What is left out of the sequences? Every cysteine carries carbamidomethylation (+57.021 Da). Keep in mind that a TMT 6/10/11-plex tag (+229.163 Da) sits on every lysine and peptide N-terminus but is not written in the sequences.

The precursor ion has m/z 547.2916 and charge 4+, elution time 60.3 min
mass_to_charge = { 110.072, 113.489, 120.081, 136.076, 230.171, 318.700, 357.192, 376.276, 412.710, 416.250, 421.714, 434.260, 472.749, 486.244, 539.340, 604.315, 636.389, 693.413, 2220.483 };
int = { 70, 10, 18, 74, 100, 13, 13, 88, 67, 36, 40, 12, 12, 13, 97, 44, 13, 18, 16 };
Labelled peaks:
y1 +K	376.276
y2 +Y	539.340
y3 +P	636.389
y3^2+	318.700
y4 +G	693.413
b4	604.315
b6^2+ +HT	421.714
b6-H2O^2+	412.710
b7-H2O^2+	486.244
immonium H	110.072
immonium F	120.081
immonium Y	136.076
whole tag	230.171
Proposed sequence: GDTTHTFVEYLGPYK (90%)
Elemental formula: C96[13C]8H154N20[15N]2O29; Cleavages seen: 6 of 14; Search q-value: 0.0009; Measured neutral mass: 2185.137 Da; Stretches of unproven order: G1-T4, H5-T6, F7-L11

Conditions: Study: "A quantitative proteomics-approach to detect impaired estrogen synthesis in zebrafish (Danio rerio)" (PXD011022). Taxon: Danio rerio. Sample conditions: material: liver; time: 21 days exposure. The peptides come from proteins digested with trypsin. Note that the instrument was Q Exactive.